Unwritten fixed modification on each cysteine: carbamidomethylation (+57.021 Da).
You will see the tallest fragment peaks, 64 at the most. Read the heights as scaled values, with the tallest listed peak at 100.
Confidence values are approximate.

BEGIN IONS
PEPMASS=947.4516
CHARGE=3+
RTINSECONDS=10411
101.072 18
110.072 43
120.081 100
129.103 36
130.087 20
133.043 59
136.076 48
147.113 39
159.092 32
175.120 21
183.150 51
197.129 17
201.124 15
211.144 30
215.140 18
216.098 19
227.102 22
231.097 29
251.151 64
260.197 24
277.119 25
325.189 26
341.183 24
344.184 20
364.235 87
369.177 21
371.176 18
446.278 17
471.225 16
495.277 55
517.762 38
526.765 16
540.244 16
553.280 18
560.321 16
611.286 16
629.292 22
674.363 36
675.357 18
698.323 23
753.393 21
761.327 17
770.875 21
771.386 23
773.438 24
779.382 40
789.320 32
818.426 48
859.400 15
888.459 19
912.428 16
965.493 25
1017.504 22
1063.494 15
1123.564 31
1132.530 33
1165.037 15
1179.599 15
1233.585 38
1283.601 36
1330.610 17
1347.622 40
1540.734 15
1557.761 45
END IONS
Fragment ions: {"Imm-H": 110.072, "Imm-F": 120.081, "y1-H2O": 129.103, "y1-NH3": 130.087, "Imm-C(cam)": 133.043, "y1": 147.113, "Imm-W": 159.092, "internal-PL-CO": 183.150, "internal-PL": 211.144, "internal-NT": 216.098, "internal-PE": 227.102, "b2": 251.151, "y2": 260.197, "internal-EF": 277.119, "internal-PLN": 325.189, "b3": 364.235, "internal-CPL": 371.176, "y3": 446.278, "internal-PPEF": 471.225, "b4": 495.277, "b9-H2O++": 517.762, "b9++": 526.765, "b10-H2O++": 553.280, "y4": 560.321, "internal-PPEFSA": 629.292, "y5": 674.363, "y13-NH3++": 770.875, "y6": 773.438, "y13++": 779.382, "b7": 818.426, "y14++": 859.400, "y7": 888.459, "b16++": 912.428, "b8": 965.493, "y8": 1017.504, "b10": 1123.564, "y9": 1132.530, "y20-NH3++": 1165.037, "y10": 1233.585, "b11": 1283.601, "y11": 1347.622, "y13-NH3": 1540.734, "y13": 1557.761}
Peptide matches:
#1 IHIMPPEFSACPLNTDEDVNNWLK | 99%
Chemical formula: C126H190N32O39S2
Mass error: +0.7 ppm
Intensity explained: 76%
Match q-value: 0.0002
From protein: C11orf54 homolog (C11orf54, A0A8V0Y7M7)
Location: 217-240
Observed mass: 2839.333 Da
Order not shown by the fragments: I1-H2, P5-E7, P12-L13

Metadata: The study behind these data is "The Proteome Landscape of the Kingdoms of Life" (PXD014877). Experimental condition: organism: Gallus gallus; fraction: high-pH fraction 7. The peptides come from proteins digested with trypsin. Fragmentation: HCD; instrument: Q Exactive.